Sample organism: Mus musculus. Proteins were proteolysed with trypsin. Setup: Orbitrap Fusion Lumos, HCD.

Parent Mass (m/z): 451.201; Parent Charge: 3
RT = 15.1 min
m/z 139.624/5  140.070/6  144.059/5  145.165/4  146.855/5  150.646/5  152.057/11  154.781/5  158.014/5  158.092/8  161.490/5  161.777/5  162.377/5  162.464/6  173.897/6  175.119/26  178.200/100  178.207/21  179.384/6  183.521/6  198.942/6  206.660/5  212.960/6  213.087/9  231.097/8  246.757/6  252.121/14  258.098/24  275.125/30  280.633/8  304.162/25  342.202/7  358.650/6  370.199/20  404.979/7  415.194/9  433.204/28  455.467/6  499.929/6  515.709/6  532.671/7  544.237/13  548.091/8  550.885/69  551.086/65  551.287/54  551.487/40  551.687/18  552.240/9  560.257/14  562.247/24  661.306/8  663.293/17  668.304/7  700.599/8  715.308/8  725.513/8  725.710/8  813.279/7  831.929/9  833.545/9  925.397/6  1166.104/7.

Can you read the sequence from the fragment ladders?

Converting the precursor at m/z 451.201 (3+) to neutral mass gives 1350.581 Da.

y series, C-terminal residue first, counted from water plus a proton (19.018):
y1 175.119: +156.101 = R
y2 304.162: +129.043 = E
y3 433.204: +129.042 = E
y4 562.247: +129.043 = E
y5 663.293: +101.046 = T
From the final y ion to the whole peptide (MH+): 688.30 = a stretch of undetermined residues

The b ions, taken from the N-terminus, build up from a proton (1.007):
b2 275.125: +274.118 = a gap consistent with H + H
b 560.257: +285.132 = tentatively E + R, or V + W, order unknown

Given the precursor mass, the b ion at 560.257 and the y ion at 663.293 break bonds that are 129.05 apart: E

From these steps alone: [274.118 Da][285.132 Da]ETEEER.

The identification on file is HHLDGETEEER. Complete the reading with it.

The gap of 274.118 is HH, calculated 274.118.
The gap of 285.132 is LDG, calculated 285.132.
The whole peptide comes to 1350.580 Da, against 1350.581 measured.

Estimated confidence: confident, 99%
Matched peaks: 158.092: y1-NH3 | 175.119: y1 | 252.121: b4++ | 275.125: b2 | 280.633: b5++ | 304.162: y2 | 370.199: b3-H2O | 415.194: y3-H2O | 433.204: y3 | 544.237: y4-H2O | 560.257: b5 | 562.247: y4 | 663.293: y5